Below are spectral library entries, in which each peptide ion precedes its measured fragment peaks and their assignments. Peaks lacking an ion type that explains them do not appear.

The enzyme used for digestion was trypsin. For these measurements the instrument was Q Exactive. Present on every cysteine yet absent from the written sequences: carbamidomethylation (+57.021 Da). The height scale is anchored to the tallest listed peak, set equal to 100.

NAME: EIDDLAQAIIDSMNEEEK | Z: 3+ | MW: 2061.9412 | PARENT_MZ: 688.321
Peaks
147.113(7) = y1
157.134(7) = internal LA-CO
185.129(4) = internal LA
200.103(11) = internal AQ
201.123(9) = internal ID-CO
215.139(19) = a2
225.123(7) = b2-H2O
229.118(9) = internal ID
231.062(7) = internal DD
243.134(6) = b2
244.093(8) = internal NE
258.145(7) = y2-H2O
271.140(11) = internal AQA
276.155(4) = y2
313.187(5) = internal LAQ
316.151(5) = internal IDS
340.150(9) = b3-H2O
344.146(14) = internal IDD
373.136(7) = internal NEE
384.225(5) = internal LAQA
387.187(14) = y3-H2O
405.198(7) = y3
415.184(7) = internal DDLA
455.177(37) = b4-H2O
473.188(11) = b4
516.231(8) = y4-H2O
534.243(9) = y4
558.277(4) = a5
568.261(23) = b5-H2O
586.273(12) = b5
631.259(4) = y5-NH3
639.299(24) = b6-H2O
648.284(27) = y5
657.309(19) = b6
767.358(4) = b7-H2O
779.325(20) = y6
785.368(10) = b7
838.393(25) = b8-H2O
856.406(26) = b8
866.357(62) = y7
963.368(15) = y8-H2O
981.383(100) = y8
1094.469(88) = y9
1207.549(14) = y10
1278.584(10) = y11
How sure: very high

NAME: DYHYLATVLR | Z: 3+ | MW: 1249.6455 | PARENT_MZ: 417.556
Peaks
88.040(11) = a1
110.071(66) = imm(H)
136.076(71) = imm(Y)
157.134(70) = internal LA-CO
158.093(10) = y1-NH3
173.128(24) = internal TV-CO
175.119(52) = y1
183.113(5) = internal TV-H2O
185.129(10) = internal LA
185.165(6) = internal VL-CO
201.124(12) = internal TV
213.160(5) = internal VL
251.103(22) = a2
271.176(27) = y2-NH3
273.135(17) = internal YH-CO
288.203(87) = y2
301.130(30) = internal YH
387.272(68) = y3
398.146(25) = b3-H2O
464.192(8) = internal YHY
470.310(5) = y4-H2O
477.782(4) = y8-H2O++
488.319(100) = y4
541.345(34) = y5-H2O
551.225(17) = a4
559.354(50) = y5
561.210(5) = b4-H2O
579.220(64) = b4
654.431(23) = y6-H2O
664.310(64) = a5
672.434(9) = y6
692.304(30) = b5
763.340(9) = b6
817.493(21) = y7-H2O
954.552(13) = y8-H2O
How sure: very high

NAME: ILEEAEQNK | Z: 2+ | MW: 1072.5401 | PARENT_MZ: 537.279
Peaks
84.045(4) = imm(E-H2O)
84.081(18) = imm(K-NH3)
86.097(100) = imm(L/I)
101.072(3) = imm(Q)
102.055(11) = imm(E)
129.102(32) = y1-H2O
130.086(9) = y1-NH3
147.113(12) = y1
199.181(38) = a2
227.175(11) = b2
261.156(8) = y2
372.189(5) = y3-NH3
389.214(5) = y3
518.257(3) = y4
589.293(10) = y5
718.334(12) = y6
829.362(4) = y7-H2O
847.375(37) = y7
960.463(3) = y8
How sure: very high

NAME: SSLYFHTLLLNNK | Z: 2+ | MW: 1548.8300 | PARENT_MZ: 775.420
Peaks
261.156(8) = y2
270.145(15) = b3-H2O
288.155(10) = b3
375.199(7) = y3
423.225(6) = a4
451.220(5) = b4
707.355(6) = a6
714.452(10) = y6
735.348(8) = b6
815.500(26) = y7
836.397(12) = b7
931.465(8) = b8-H2O
949.479(15) = b8
952.559(44) = y8
1062.564(23) = b9
1099.637(22) = y9
1175.647(13) = b10
1262.689(15) = y10
1549.840(100) = parent
How sure: very high